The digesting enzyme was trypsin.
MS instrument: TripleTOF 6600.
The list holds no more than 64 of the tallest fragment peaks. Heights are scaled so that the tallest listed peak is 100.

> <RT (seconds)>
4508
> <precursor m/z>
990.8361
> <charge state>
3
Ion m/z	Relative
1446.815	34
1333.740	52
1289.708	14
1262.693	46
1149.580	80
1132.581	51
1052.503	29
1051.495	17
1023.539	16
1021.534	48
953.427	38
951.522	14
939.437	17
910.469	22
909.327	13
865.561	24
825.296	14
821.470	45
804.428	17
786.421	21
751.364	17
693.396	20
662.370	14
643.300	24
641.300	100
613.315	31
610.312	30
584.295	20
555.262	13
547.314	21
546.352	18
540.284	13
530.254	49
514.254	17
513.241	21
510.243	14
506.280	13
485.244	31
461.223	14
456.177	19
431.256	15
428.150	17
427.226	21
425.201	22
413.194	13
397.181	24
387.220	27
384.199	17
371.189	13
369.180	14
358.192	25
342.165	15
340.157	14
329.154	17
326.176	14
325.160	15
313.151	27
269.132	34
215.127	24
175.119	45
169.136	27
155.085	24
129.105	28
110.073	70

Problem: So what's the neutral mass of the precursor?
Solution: 2969.486 Da, obtained as 3 × (m/z − 1.00728).

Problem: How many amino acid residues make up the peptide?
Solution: 29 residues.

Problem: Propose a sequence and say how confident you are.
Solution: IMMHQPSAGVGGTAADIAIQAEQFAATKR [99%]

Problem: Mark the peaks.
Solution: 175.119 = y1+ +R; 693.396 = y6+; 821.470 = y7+ +Q; 1021.534 = y9+ +AE; 1149.580 = y10+ +Q; 1262.693 = y11+ +I; 1333.740 = y12+ +A; 1446.815 = y13+ +I; 513.241 = b4+; 641.300 = b5+ +Q; 413.194 = b7++ +PS; 953.427 = b9+ +AG; 1052.503 = b10+ +V; 555.262 = b11++ +G; 804.428 = y7-NH3+; 1132.581 = y10-NH3+; 313.151 = internal QPS; 110.073 = imm(H)

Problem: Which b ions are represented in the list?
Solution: b4, b5, b7, b9, b10 and b11.

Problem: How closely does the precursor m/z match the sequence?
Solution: We calculate m/z 990.8357, so the error is +0.4 ppm.